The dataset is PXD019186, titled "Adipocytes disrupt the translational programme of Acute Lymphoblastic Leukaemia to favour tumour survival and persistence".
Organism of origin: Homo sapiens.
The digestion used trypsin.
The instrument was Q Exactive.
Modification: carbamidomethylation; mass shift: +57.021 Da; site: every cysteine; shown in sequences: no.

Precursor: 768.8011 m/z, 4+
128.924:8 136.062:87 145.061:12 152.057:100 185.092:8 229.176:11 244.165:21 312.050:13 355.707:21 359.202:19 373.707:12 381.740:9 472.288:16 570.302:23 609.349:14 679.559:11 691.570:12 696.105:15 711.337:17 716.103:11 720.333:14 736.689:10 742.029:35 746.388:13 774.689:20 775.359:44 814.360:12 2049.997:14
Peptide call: SGSGS(ph)VGNGS(ph)S(ph)RYSPSQNS(ph)PIHHIPSR
Estimated confidence: 0.40
Close rivals: SGSGS(ph)VGNGSS(ph)RYSPS(ph)QNS(ph)PIHHIPSR [0.05]; SGSGS(ph)VGNGS(ph)SRYSPS(ph)QNS(ph)PIHHIPSR [0.05]; SGSGS(ph)VGNGSS(ph)RYS(ph)PS(ph)QNSPIHHIPSR [0.05]
Matched peaks (first sequence): 775.359 -> y13^2, 570.302 -> y10-H3PO4^2, 359.202 -> y3, 472.288 -> y4, 609.349 -> y5, 373.707 -> y6^2, 145.061 -> b2